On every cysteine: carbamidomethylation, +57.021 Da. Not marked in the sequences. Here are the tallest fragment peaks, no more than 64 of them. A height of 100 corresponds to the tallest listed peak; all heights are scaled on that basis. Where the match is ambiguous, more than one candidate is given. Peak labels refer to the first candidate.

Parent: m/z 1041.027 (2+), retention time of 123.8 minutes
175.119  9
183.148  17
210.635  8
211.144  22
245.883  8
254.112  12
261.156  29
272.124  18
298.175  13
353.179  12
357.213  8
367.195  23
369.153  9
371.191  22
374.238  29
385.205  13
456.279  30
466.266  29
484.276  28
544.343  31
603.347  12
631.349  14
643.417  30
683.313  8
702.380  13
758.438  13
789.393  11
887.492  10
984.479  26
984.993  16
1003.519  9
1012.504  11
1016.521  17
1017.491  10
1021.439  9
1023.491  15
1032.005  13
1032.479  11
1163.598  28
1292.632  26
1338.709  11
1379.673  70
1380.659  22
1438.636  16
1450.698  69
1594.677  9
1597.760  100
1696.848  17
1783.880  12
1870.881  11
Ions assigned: 261.156 is y2 +NK, 374.238 is y3 +L, 544.343 is y5 +GL, 643.417 is y6 +V, 758.438 is y7 +D, 887.492 is y8 +E, 1016.521 is y9 +E, 1163.598 is y10 +F, 1292.632 is y11 +E, 1379.673 is y12 +S, 1450.698 is y13 +A, 1597.760 is y14 +F, 1696.848 is y15 +V, 1783.880 is y16 +S, 1870.881 is y17 +S, 984.479 is y18^2 +P, 211.144 is b2 +LP, 298.175 is b3 +S, 385.205 is b4 +S, 484.276 is b5 +V, 631.349 is b6 +F, 702.380 is b7 +A, 1438.636 is b13, 357.213 is y3-NH3, 367.195 is b4-H2O, 466.266 is b5-H2O, 183.148 is a2, 456.279 is a5, 603.347 is a6, 1032.005 is p-H2O^2, 254.112 is internal-PSS-H2O, 272.124 is internal-PSS, 371.191 is internal-PSSV
Interpretation: LPSSVFASEFEEDVGLLNK
Reliability: very high
Molecular formula: C94H145N21O32
Monoisotopic mass: 2080.0365 Da
Intensity explained: 81%
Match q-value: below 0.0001
Observed mass: 2080.039 Da
Order not fixed by the main ion series: G15-L16, N18-K19

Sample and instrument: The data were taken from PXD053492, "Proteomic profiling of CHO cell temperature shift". Species of origin: Cricetulus griseus. Conditions of this sample: strain: CHO-K1 (monoclonal antibody producing); material: cells; medium: SFM-II; treatment: temperature shift to 31 °C. Digestion enzyme: trypsin. Recorded with HCD fragmentation (instrument: Orbitrap Eclipse).